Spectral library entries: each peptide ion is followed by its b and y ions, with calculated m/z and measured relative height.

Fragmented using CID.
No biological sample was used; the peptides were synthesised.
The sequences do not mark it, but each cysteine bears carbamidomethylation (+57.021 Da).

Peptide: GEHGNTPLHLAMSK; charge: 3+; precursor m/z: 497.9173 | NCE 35
> 436.222 999 "y4"
> 584.811 266 "y11^2"
> 653.340 149 "y12^2"
> 549.307 146 "y5"
> 343.686 143 "y6^2"
> 686.365 104 "y6"
> 564.283 101 "b11^2"
> 472.223 99 "b9^2"
> 673.320 77 "b13^2"
> 528.765 70 "b10^2"
> 806.379 69 "b8"
> 629.803 67 "b12^2"
> 448.755 55 "y8^2"
> 324.130 47 "b3"
> 596.242 32 "b6"
> 896.502 32 "y8"
> 347.151 25 "b7^2"
> 365.185 23 "y3"
> 556.300 22 "y10^2"
> 234.145 20 "y2"
> 381.152 20 "b4"
> 799.449 16 "y7"
> 187.071 12 "b2"
> 403.693 11 "b8^2"
> 147.113 9 "y1"
> 400.228 5 "y7^2"
> 183.096 4 "y3^2"
> 943.438 4 "b9"
> 298.625 3 "b6^2"
> 997.550 3 "y9"
> 1127.559 2 "b11"
> 275.157 2 "y5^2"
> 248.101 2 "b5^2"
> 693.295 2 "b7"
> 191.079 1 "b4^2"
> 218.615 1 "y4^2"
> 1111.593 1 "y10"
> 1056.522 1 "b10"
> 1168.614 1 "y11"
> 499.279 1 "y9^2"
> 162.569 1 "b3^2"
> 495.195 1 "b5"

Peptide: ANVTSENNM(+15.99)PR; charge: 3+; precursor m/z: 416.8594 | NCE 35
> 272.172 999 "y2"
> 388.671 544 "y6^2"
> 533.250 398 "y4"
> 482.711 298 "y8^2"
> 473.235 278 "b5"
> 532.245 276 "y9^2"
> 324.150 260 "y5^2"
> 267.129 243 "y4^2"
> 432.187 196 "y7^2"
> 647.293 133 "y5"
> 386.203 132 "b4"
> 175.119 120 "y1"
> 285.156 114 "b3"
> 186.087 105 "b2"
> 210.107 105 "y3^2"
> 419.207 82 "y3"
> 602.278 78 "b6"
> 716.321 22 "b7"
> 977.399 10 "b9"
> 863.368 8 "y7"

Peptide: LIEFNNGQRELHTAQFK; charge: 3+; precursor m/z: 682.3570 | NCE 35
> 909.948 999 "y15^2"
> 845.426 226 "y14^2"
> 771.892 85 "y13^2"
> 966.490 64 "y16^2"
> 601.302 52 "b10^2"
> 731.372 38 "b6"
> 731.383 38 "y6"
> 227.175 37 "b2"
> 949.979 36 "b16^2"
> 876.445 32 "b15^2"
> 594.325 28 "y5"
> 726.373 23 "b12^2"
> 776.897 19 "b13^2"
> 356.218 17 "b3"
> 493.277 16 "y4"
> 565.309 16 "y9^2"
> 422.737 15 "y7^2"
> 536.780 15 "b9^2"
> 714.871 15 "y12^2"
> 657.844 12 "b11^2"
> 657.849 12 "y11^2"
> 1201.596 12 "b10"
> 629.339 9 "y10^2"
> 617.329 9 "b5"
> 844.468 8 "y7"
> 503.286 8 "b4"
> 788.394 7 "b7"
> 1314.680 7 "b11"
> 1314.691 7 "y11"
> 366.195 6 "y6^2"
> 973.510 6 "y8"
> 812.416 6 "b14^2"
> 294.181 6 "y2"
> 916.452 6 "b8"
> 422.240 4 "y3"
> 487.259 3 "y8^2"
> 1072.553 3 "b9"
> 247.142 1 "y4^2"
> 211.624 1 "y3^2"

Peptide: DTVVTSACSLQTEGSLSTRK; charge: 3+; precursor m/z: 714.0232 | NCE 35
> 863.425 999 "y16^2"
> 912.960 849 "y17^2"
> 812.902 351 "y15^2"
> 962.494 226 "y18^2"
> 769.386 192 "y14^2"
> 733.867 121 "y13^2"
> 316.150 102 "b3"
> 415.219 91 "b4"
> 877.474 67 "y8"
> 516.266 57 "b5"
> 604.378 53 "y5"
> 691.410 47 "y6"
> 603.298 44 "b6"
> 674.336 40 "b7"
> 653.852 40 "y12^2"
> 997.478 29 "b19^2"
> 404.262 28 "y3"
> 978.521 25 "y9"
> 610.336 22 "y11^2"
> 834.366 16 "b8"
> 553.794 14 "y10^2"
> 489.764 13 "y9^2"
> 748.431 13 "y7"
> 217.082 13 "b2"
> 439.241 12 "y8^2"
> 921.398 11 "b9"
> 302.692 10 "y5^2"
> 491.294 9 "y4"
> 346.208 7 "y6^2"
> 1263.589 7 "b12"
> 1034.482 3 "b10"
> 1106.580 2 "y10"
> 246.150 2 "y4^2"
> 1536.685 2 "b15"
> 303.214 1 "y2"
> 1219.664 1 "y11"

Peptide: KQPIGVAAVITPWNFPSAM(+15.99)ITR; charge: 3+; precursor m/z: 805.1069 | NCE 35
> 668.329 999 "y11^2"
> 791.408 791 "y7"
> 1078.662 498 "b11"
> 718.853 350 "y12^2"
> 1335.651 342 "y11"
> 938.476 211 "y8"
> 738.422 190 "b14^2"
> 977.614 178 "b10"
> 539.835 155 "b11^2"
> 864.530 153 "b9"
> 939.517 145 "b18^2"
> 396.208 136 "y7^2"
> 765.462 128 "b8"
> 775.395 125 "y13^2"
> 1052.519 105 "y9"
> 694.355 87 "y6"
> 694.425 87 "b7"
> 623.388 77 "b6"
> 1436.699 75 "y12"
> 1069.577 68 "b20^2"
> 1120.101 54 "b21^2"
> 681.401 54 "b13^2"
> 860.448 54 "y15^2"
> 860.483 54 "b16^2"
> 489.311 53 "b10^2"
> 432.769 51 "b9^2"
> 536.286 40 "y4"
> 895.967 37 "y16^2"
> 526.763 37 "y9^2"
> 903.999 36 "b17^2"
> 1238.599 34 "y10"
> 469.742 29 "y8^2"
> 1622.905 28 "b15"
> 1013.035 21 "b19^2"
> 619.803 21 "y10^2"
> 467.298 20 "b4"
> 945.501 20 "y17^2"
> 824.929 18 "y14^2"
> 1143.109 16 "y21^2"
> 1030.553 16 "y19^2"
> 588.361 15 "b12^2"
> 811.956 15 "b15^2"
> 607.323 14 "y5"
> 389.251 14 "y3"
> 347.681 12 "y6^2"
> 347.716 12 "b7^2"
> 383.235 12 "b8^2"
> 974.011 12 "y18^2"
> 1549.783 9 "y13"
> 524.319 9 "b5"
> 257.161 9 "b2"
> 276.167 7 "y2"
> 1361.794 7 "b13"
> 304.165 7 "y5^2"
> 1475.837 6 "b14"
> 312.197 5 "b6^2"
> 1648.852 1 "y14"
> 354.214 1 "b3"
> 1175.715 1 "b12"

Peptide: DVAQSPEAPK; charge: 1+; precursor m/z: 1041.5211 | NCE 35
> 541.298 999 "y5"
> 926.494 583 "y9"
> 798.363 484 "b8"
> 628.330 380 "y6"
> 827.426 297 "y8"
> 501.230 198 "b5"
> 727.326 123 "b7"
> 756.389 110 "y7"
> 315.203 79 "y3"
> 414.198 45 "b4"
> 444.245 26 "y4"
> 895.416 21 "b9"
> 598.283 14 "b6"